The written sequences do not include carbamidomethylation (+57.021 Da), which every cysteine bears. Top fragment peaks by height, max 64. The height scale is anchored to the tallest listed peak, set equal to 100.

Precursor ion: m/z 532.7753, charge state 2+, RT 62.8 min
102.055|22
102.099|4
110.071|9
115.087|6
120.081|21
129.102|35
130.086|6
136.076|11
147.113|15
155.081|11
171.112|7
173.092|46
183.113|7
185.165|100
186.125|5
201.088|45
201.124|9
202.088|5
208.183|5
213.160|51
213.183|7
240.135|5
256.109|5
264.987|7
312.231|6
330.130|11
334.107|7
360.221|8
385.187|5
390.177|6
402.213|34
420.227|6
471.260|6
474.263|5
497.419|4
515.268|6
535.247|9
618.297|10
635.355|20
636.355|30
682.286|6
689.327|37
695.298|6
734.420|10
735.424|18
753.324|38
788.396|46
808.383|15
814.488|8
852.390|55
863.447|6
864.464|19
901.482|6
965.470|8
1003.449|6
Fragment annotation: a2 at 185.165, y7 at 852.390, b2 at 213.160, y7-CH4SO at 788.396, y6 at 753.324, y6-CH4SO at 689.327, y1-H2O at 129.102, y3-H2O at 402.213, y1 at 147.113, y4 at 535.247, y2-NH3 at 201.124, y8 at 965.470, internal AM(+15.99)D at 334.107, y3 at 420.227, y5 at 682.286, y8-CH4SO at 901.482, y1-NH3 at 130.086, b3 at 312.231
Call: VLVAM(+15.99)DW(+15.99)AK
Estimated confidence: likely, 75%
Other possibilities: anything else (unlikely, 25%)

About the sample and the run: Sample from Saccharomyces cerevisiae. Conditions of this sample: material: mitochondria. Cleavage enzyme: trypsin. Spectrometer: Orbitrap Exploris 480.